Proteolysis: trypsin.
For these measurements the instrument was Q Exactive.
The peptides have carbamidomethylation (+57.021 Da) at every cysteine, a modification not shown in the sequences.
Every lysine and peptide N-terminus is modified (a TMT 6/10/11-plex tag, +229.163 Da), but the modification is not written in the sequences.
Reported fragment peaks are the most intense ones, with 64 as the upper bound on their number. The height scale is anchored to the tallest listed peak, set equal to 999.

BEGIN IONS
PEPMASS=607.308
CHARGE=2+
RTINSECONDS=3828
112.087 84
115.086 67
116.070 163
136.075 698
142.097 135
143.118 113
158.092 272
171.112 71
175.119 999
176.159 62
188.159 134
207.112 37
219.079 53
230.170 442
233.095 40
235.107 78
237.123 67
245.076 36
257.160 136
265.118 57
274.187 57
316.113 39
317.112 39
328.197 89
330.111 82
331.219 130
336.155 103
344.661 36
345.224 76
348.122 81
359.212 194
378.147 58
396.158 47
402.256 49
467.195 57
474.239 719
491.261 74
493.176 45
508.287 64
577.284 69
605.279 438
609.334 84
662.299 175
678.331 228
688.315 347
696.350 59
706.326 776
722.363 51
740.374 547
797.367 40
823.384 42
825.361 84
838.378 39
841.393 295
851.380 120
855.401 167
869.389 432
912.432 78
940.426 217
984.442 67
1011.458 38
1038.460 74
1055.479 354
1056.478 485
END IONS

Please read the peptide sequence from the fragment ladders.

The precursor's neutral mass is 1212.601 Da, given m/z 607.308 and charge 2+.

The y ladder begins at 19.018 (water plus a proton) and is read from the C-terminus:
y1 175.119: +156.101 = R
y2 274.187: +99.068 = V
y3 345.224: +71.037 = A
y4 508.287: +163.063 = Y
y5 609.334: +101.047 = T
y6 740.374: +131.040 = M
y7 855.401: +115.027 = D
From: last y ion; to: whole peptide (MH+); difference: 358.21 = E with the terminal +229.16

The b ions, taken from the N-terminus, build up from a proton (1.007):
b1 359.212: +358.205 = E with the terminal +229.16
b2 474.239: +115.027 = D
b3 605.279: +131.040 = M
b4 706.326: +101.047 = T
b5 869.389: +163.063 = Y
b6 940.426: +71.037 = A
Remainder from the last b ion to MH+ minus water: 255.17 = perhaps R + V (order unknown)

The spectrum matches EDMTYAVR, whose calculated mass is 1212.601 Da.

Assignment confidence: 99%
Fragment annotation:
175.119  y1
274.187  y2
345.224  y3
508.287  y4
609.334  y5
740.374  y6
855.401  y7
359.212  b1
474.239  b2
605.279  b3
706.326  b4
869.389  b5
940.426  b6
158.092  y1-NH3
257.160  y2-NH3
328.197  y3-NH3
491.261  y4-NH3
722.363  y6-H2O
838.378  y7-NH3
688.315  b4-H2O
851.380  b5-H2O
331.219  a1
577.284  a3
678.331  a4
841.393  a5
912.432  a6
143.118  internal AV-CO
171.112  internal AV
207.112  internal YA-CO
233.095  internal MT
235.107  internal YA
237.123  internal TY-CO
265.118  internal TY
330.111  internal DMT-H2O
336.155  internal TYA
348.122  internal DMT
378.147  internal MTY-H2O
396.158  internal MTY
467.195  internal MTYA
112.087  imm. R-NH3
136.075  imm. Y
230.170  tag ion